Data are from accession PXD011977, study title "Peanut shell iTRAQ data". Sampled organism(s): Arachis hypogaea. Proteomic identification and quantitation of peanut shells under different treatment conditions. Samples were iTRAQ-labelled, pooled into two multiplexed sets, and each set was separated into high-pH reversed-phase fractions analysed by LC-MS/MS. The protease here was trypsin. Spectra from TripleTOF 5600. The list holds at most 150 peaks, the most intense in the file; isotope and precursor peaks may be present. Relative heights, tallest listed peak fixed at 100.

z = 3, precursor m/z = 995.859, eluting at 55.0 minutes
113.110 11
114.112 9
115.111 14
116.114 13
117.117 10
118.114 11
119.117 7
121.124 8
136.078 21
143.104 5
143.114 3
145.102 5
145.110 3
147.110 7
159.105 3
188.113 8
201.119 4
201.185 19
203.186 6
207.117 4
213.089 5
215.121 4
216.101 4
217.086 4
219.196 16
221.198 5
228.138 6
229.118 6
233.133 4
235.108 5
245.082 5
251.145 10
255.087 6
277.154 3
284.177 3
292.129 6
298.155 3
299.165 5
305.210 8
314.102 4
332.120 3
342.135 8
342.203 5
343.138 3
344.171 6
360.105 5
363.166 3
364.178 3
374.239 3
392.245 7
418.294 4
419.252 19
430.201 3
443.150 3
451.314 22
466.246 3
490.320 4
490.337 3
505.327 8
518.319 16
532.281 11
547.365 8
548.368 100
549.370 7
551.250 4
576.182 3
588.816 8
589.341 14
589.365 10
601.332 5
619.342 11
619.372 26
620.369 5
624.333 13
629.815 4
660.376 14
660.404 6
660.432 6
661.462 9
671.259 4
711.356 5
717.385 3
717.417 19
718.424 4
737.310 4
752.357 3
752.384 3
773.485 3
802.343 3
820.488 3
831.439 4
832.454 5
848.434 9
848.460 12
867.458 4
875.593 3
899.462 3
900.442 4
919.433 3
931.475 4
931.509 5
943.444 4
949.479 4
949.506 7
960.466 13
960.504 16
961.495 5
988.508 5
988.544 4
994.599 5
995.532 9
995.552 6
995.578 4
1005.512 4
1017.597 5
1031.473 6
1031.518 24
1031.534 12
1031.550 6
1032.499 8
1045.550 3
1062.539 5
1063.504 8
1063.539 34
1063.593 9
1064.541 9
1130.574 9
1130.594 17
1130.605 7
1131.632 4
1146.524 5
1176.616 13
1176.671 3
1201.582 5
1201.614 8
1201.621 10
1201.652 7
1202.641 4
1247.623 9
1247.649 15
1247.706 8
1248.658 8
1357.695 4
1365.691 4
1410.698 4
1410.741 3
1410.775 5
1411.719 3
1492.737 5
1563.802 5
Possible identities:
  [+304.2054]-NVAAGMTGGLAYILDEDDTLIPK[+304.2054] (very high)
Modifications: an iTRAQ 8-plex tag on the N-terminus and an iTRAQ 8-plex tag on K23
Formula: C118[13C]14H217N31[15N]2O42S
Order taken from the database: I13-D18, T19-L20
Ions assigned:
113.110 → reporter ion
114.112 → reporter ion
115.111 → reporter ion
116.114 → reporter ion
117.117 → reporter ion
118.114 → reporter ion
119.117 → reporter ion
136.078 → immonium Y
305.210 → intact tag
342.203 → int ILD
419.252 → b1
451.314 → y1
490.320 → a2
518.319 → b2
548.368 → y2
549.370 → y2 isotope
589.365 → b3
660.404 → b4
661.462 → y3
717.417 → b5
718.424 → b5 isotope
831.439 → b6-NH3
848.460 → b6
875.593 → y5
931.509 → b7-H2O
949.506 → b7
988.508 → b8-H2O
1045.550 → b9-H2O
1063.539 → b9
1064.541 → b9 isotope
1176.616 → b10
1247.649 → b11
1248.658 → b11 isotope
1410.741 → b12